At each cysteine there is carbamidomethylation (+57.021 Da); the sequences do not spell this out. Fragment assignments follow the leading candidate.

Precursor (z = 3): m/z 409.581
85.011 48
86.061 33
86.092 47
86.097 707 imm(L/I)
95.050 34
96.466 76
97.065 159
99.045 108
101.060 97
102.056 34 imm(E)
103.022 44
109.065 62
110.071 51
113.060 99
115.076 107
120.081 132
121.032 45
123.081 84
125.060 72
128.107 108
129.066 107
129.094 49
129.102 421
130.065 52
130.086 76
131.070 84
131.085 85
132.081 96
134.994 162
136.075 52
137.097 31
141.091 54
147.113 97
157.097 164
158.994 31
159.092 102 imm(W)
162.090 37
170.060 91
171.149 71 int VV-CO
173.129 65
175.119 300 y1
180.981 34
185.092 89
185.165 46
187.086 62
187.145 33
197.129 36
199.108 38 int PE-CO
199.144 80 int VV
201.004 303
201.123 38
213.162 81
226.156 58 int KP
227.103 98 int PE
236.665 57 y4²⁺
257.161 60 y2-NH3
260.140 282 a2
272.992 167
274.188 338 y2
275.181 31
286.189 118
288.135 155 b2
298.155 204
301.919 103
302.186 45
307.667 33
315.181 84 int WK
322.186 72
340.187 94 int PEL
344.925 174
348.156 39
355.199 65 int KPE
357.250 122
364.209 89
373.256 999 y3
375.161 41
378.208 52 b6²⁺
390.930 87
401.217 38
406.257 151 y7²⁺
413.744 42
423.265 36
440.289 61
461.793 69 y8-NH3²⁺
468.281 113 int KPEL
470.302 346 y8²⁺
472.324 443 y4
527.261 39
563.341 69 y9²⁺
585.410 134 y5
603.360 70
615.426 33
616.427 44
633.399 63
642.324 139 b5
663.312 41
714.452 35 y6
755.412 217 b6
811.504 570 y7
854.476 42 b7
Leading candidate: TWKPELVVVR
Est. probability: 99%
Modifications: none
Calculated monoisotopic mass: 1225.7183 Da
Matched intensity: 51%
Bond coverage: 9 of 9

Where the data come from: Species in the dataset: Caenorhabditis briggsae and Pristionchus pacificus. Sample details: material: whole animals (gravid adults); genotype: wild type; treatment: IgG control (rabbit IgG); time: adult; extract: immunoprecipitation. Peptides were generated by digestion with trypsin. Fragment spectra were generated by HCD and measured on Q Exactive Plus.